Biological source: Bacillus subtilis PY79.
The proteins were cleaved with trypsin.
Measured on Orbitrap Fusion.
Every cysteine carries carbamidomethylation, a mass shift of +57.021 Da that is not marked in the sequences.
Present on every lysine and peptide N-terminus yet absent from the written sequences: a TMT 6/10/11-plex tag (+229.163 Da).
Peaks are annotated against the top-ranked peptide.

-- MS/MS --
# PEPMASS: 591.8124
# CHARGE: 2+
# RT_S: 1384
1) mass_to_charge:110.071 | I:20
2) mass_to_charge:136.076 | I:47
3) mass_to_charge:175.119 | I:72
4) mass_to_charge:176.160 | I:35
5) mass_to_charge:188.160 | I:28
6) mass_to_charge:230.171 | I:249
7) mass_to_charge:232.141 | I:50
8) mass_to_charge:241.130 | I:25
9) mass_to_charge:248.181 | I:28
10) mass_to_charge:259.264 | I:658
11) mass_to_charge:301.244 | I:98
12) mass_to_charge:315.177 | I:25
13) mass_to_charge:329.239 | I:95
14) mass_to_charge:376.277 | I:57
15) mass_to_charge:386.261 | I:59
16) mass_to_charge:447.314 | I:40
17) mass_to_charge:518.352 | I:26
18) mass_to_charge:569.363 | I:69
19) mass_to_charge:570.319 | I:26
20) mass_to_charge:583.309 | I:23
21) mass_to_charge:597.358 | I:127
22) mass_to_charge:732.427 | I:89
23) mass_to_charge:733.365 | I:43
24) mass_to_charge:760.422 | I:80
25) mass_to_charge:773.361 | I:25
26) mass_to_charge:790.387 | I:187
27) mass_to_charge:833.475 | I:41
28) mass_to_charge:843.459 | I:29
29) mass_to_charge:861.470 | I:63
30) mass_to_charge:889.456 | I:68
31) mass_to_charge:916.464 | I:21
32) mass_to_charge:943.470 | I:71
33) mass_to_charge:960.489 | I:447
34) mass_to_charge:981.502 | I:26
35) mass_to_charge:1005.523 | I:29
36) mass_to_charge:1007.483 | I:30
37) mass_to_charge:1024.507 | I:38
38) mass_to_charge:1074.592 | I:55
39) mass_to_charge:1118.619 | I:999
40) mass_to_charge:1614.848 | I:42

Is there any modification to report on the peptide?
Yes. The peptide carries the following: oxidation on M7.

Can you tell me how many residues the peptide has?
The peptide is 8 residues long.

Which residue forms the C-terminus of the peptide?
R (arginine).

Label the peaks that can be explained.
[(136.08, "immonium Y"), (175.12, "y1"), (230.17, "tag ion"), (301.24, "a1"), (329.24, "b1"), (386.26, "b2"), (569.36, "a4"), (597.36, "b4"), (732.43, "a5"), (733.37, "y6-CH4SO"), (760.42, "b5"), (790.39, "y7-CH4SO"), (833.48, "a6"), (843.46, "b6-H2O"), (861.47, "b6")]

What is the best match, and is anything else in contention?
VGPNYTM[Oxidation]R, probability 99%

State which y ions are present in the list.
y1.

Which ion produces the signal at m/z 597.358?
Ion: b4. m/z: 597.358. Corresponds to the first 4 residues (VGPN), charge 1+.

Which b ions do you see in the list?
b1, b2, b4, b5 and b6.

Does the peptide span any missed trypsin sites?
Zero missed sites.